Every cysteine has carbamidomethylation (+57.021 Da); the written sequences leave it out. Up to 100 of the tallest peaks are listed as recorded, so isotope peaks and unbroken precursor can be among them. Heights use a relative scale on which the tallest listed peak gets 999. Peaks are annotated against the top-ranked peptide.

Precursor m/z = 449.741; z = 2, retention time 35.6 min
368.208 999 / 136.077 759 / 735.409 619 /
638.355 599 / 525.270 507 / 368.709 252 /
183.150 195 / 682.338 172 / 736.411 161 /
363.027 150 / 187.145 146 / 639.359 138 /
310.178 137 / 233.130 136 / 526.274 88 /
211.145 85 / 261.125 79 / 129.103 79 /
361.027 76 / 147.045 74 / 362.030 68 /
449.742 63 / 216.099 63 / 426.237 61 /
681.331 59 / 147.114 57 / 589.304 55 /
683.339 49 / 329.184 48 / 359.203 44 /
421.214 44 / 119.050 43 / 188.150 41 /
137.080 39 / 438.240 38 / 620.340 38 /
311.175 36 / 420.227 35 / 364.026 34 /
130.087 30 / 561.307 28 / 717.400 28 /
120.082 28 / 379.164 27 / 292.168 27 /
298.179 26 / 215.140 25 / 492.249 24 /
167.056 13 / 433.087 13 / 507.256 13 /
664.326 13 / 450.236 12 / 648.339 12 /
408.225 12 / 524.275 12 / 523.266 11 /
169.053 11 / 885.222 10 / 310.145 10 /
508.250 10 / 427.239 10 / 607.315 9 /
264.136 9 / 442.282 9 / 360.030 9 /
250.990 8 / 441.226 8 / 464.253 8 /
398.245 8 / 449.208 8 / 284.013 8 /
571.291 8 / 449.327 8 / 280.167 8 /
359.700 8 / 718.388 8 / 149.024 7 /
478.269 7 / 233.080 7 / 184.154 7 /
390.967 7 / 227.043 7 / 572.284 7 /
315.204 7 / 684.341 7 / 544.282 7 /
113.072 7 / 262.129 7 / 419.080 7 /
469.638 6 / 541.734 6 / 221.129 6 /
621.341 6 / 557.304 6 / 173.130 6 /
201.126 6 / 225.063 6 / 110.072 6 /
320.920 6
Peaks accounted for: 147.11 -> y1 +K; 310.18 -> y2 +Y; 438.24 -> y3 +Q; 525.27 -> y4 +S; 638.36 -> y5 +L; 735.41 -> y6 +P; 368.21 -> y6++; 261.13 -> b2 +YP; 589.30 -> b5 +LSQ; 129.10 -> y1-H2O; 130.09 -> y1-NH3; 292.17 -> y2-H2O; 420.23 -> y3-H2O; 421.21 -> y3-NH3; 507.26 -> y4-H2O; 620.34 -> y5-H2O; 717.40 -> y6-H2O; 718.39 -> y6-NH3; 359.20 -> y6-H2O++; 571.29 -> b5-H2O; 233.13 -> a2; 561.31 -> a5; 441.23 -> parent-NH3++; 449.74 -> parent++; 173.13 -> internal-LS-CO; 183.15 -> internal-PL-CO; 201.13 -> internal-LS; 211.15 -> internal-PL; 216.10 -> internal-SQ; 280.17 -> internal-PLS-H2O; 298.18 -> internal-PLS; 311.18 -> internal-LSQ-H2O; 329.18 -> internal-LSQ; 379.16 -> internal-SQY; 426.24 -> internal-PLSQ; 492.25 -> internal-LSQY; 136.08 -> imm Y; 137.08 -> imm Y iso1; 184.15 -> internal-PL-CO iso1; 262.13 -> b2 iso1; 368.71 -> y6++ iso1; 427.24 -> internal-PLSQ iso1; 526.27 -> y4 iso1; 621.34 -> y5-H2O iso1; 639.36 -> y5 iso1; 736.41 -> y6 iso1
Candidate peptides:
#1 YPLSQYK (confidence 0.99)
Modified residues: none
Explained intensity: 81%
Taxon: Homo sapiens
Neutral mass: 897.467 Da

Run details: The sample analysed here came from Homo sapiens. The protease here was trypsin. Fragment ions were generated by HCD.